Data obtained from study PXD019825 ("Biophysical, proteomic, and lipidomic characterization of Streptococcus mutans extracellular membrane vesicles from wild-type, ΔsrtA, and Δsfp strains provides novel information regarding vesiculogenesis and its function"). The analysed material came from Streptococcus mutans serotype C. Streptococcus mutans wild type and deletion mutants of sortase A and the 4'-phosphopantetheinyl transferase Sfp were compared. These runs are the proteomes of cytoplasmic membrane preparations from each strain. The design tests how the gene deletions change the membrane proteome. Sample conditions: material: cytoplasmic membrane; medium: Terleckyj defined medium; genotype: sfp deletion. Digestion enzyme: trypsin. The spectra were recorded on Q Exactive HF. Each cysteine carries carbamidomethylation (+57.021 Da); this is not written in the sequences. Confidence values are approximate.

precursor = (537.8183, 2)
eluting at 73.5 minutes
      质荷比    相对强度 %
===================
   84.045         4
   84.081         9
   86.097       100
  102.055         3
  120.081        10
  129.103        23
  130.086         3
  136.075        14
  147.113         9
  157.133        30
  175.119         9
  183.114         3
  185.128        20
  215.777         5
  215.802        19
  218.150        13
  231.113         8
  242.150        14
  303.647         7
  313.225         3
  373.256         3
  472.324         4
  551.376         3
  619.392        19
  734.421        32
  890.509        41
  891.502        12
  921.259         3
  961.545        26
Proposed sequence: IAGVDFVVVR
P(correct): 0.99
PTMs: none; Theoretical neutral mass: 1073.6233 Da; Explained intensity: 68%; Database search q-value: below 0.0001; From protein: 3-isopropylmalate dehydrogenase (leuB, Q8DTG3); Organism: Streptococcus mutans; Observed mass: 1073.622 Da
Interpreted peaks: L/I immonium at 86.097 | F immonium at 120.081 | a2 at 157.133 | y1 at 175.119 | b2 at 185.128 | b3 at 242.150 | y3 at 373.256 | y4 at 472.324 | y5 at 619.392 | y6 at 734.421 | y8 at 890.509 | y9 at 961.545